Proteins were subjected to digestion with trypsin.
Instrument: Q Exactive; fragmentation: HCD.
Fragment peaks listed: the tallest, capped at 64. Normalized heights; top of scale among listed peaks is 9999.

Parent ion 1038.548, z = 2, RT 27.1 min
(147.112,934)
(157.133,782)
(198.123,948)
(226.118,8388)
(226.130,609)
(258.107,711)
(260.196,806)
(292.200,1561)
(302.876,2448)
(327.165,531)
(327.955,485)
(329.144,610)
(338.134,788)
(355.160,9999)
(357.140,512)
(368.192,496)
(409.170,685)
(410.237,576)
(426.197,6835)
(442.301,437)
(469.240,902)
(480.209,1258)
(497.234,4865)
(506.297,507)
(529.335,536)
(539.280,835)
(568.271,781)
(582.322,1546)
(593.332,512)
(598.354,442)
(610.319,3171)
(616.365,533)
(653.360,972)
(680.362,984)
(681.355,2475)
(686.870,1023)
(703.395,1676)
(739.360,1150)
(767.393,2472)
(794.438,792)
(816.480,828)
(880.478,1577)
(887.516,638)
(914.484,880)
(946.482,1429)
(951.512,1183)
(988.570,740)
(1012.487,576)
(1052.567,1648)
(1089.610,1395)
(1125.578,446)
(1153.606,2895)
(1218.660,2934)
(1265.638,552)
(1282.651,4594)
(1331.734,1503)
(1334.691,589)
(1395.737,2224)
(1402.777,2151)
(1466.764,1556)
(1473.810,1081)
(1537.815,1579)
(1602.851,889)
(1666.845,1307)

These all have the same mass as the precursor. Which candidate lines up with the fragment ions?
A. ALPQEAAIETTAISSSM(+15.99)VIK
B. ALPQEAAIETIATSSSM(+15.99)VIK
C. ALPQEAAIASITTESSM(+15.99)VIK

Final answer: A, ALPQEAAIETTAISSSM(+15.99)VIK.

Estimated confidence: 0.99
Assigned peaks: 147.112 = y1 | 157.133 = a2 | 260.196 = y2 | 329.144 = internal QEA | 355.160 = internal PQE | 410.237 = b4 | 426.197 = internal PQEA | 442.301 = y4-64 | 497.234 = internal PQEAA | 506.297 = y4 | 529.335 = y5-64 | 539.280 = b5 | 582.322 = a6 | 593.332 = y5 | 610.319 = b6 | 616.365 = y6-64 | 653.360 = a7 | 680.362 = y6 | 681.355 = b7 | 703.395 = y7-64 | 767.393 = y7 | 794.438 = b8 | 816.480 = y8-64 | 880.478 = y8 | 887.516 = y9-64 | 914.484 = y18-64^2+ | 946.482 = y18^2+ | 951.512 = y9 | 988.570 = y10-64 | 1052.567 = y10 | 1089.610 = y11-64 | 1125.578 = b11 | 1153.606 = y11 | 1218.660 = y12-64 | 1265.638 = y12-17 | 1282.651 = y12 | 1331.734 = y13-64 | 1395.737 = y13 | 1402.777 = y14-64 | 1466.764 = y14 | 1473.810 = y15-64 | 1537.815 = y15 | 1602.851 = y16-64 | 1666.845 = y16